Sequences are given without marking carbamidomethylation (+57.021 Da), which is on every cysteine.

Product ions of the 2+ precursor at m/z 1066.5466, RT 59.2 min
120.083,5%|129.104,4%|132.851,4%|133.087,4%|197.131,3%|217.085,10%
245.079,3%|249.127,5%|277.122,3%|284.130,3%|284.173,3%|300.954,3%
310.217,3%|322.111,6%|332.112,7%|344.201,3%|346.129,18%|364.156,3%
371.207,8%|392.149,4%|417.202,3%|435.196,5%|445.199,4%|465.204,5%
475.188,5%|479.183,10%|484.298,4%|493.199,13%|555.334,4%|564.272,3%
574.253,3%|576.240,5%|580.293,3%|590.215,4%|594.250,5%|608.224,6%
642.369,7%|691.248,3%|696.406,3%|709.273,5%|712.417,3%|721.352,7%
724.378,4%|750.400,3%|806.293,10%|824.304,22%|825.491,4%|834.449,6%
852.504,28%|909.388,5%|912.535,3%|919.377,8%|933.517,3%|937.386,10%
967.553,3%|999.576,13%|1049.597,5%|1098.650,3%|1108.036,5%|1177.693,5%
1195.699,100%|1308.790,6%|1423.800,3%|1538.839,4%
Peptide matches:
  TDEFTDDIPVFPISAISHK | 99%
Modified residues: none; Chemical formula: C97H146N22O32; Monoisotopic mass: 2131.0474 Da; Precursor mass error: +14.7 ppm; Share of listed intensity explained: 78%
Peak labels:
120.083,5% (imm F)|129.104,4% (y1-H2O+)|132.851,4% (n/a)|133.087,4% (n/a)|197.131,3% (internal PV)|217.085,10% (b2+)
245.079,3% (internal DE)|249.127,5% (internal FT)|277.122,3% (internal EF)|284.130,3% (n/a)|284.173,3% (y2+)|300.954,3% (n/a)
310.217,3% (internal IPV)|322.111,6% (n/a)|332.112,7% (internal TDD)|344.201,3% (internal PVF)|346.129,18% (b3+)|364.156,3% (internal FTD)
371.207,8% (y3+)|392.149,4% (internal DEF)|417.202,3% (n/a)|435.196,5% (n/a)|445.199,4% (internal TDDI)|465.204,5% (a4+)
475.188,5% (b4-H2O+)|479.183,10% (internal FTDD)|484.298,4% (y4+)|493.199,13% (b4+)|555.334,4% (y5+)|564.272,3% (n/a)
574.253,3% (n/a)|576.240,5% (b5-H2O+)|580.293,3% (n/a)|590.215,4% (n/a)|594.250,5% (b5+)|608.224,6% (n/a)
642.369,7% (y6+)|691.248,3% (n/a)|696.406,3% (n/a)|709.273,5% (b6+)|712.417,3% (y13++)|721.352,7% (n/a)
724.378,4% (n/a)|750.400,3% (n/a)|806.293,10% (b7-H2O+)|824.304,22% (b7+)|825.491,4% (n/a)|834.449,6% (n/a)
852.504,28% (y8+)|909.388,5% (n/a)|912.535,3% (n/a)|919.377,8% (b8-H2O+)|933.517,3% (n/a)|937.386,10% (b8+)
967.553,3% (n/a)|999.576,13% (y9+)|1049.597,5% (n/a)|1098.650,3% (y10+)|1108.036,5% (n/a)|1177.693,5% (y11-H2O+)
1195.699,100% (y11+)|1308.790,6% (y12+)|1423.800,3% (y13+)|1538.839,4% (y14+)

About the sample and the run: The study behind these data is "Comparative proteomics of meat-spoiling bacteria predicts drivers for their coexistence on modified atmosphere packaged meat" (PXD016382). Experimental condition: material: bacterial cells; medium: meat simulation medium; time: exponential growth phase. Protease: trypsin. Instrument and fragmentation method: Q Exactive HF-X, HCD.